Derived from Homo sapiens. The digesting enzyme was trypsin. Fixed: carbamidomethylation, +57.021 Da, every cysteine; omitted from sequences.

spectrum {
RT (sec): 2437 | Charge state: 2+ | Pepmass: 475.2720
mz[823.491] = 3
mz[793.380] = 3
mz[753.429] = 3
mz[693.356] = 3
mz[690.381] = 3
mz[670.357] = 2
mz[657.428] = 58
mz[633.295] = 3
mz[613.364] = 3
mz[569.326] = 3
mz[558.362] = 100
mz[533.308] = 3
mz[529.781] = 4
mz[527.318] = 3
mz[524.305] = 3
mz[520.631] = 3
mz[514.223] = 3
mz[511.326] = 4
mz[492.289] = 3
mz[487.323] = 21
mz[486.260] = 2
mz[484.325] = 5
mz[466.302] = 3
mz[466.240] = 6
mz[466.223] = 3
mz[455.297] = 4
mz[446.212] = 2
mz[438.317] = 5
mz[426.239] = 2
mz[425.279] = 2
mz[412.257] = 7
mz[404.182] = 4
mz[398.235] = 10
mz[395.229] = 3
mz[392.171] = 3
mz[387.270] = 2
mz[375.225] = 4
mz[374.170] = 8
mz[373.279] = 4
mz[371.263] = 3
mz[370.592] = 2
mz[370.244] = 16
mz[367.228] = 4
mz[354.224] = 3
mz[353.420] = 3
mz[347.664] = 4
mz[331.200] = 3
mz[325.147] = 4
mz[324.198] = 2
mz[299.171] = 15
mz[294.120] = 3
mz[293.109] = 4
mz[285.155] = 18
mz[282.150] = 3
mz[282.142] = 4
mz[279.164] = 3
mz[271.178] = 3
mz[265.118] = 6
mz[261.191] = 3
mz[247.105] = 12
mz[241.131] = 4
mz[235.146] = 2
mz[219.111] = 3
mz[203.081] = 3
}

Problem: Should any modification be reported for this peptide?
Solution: None.

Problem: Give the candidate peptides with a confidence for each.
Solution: EYVANLLK - 95%

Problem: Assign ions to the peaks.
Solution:
m/z 373.279: y3
m/z 487.323: y4
m/z 558.362: y5
m/z 657.428: y6
m/z 293.109: b2
m/z 374.170: b3-H2O
m/z 265.118: a2
m/z 285.155: internal VAN
m/z 299.171: internal ANL
m/z 412.257: internal ANLL

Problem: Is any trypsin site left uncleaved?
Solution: No missed sites.

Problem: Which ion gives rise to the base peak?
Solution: Peak m/z 558.362 -> y5: the last 5 residues (ANLLK), charge 1+.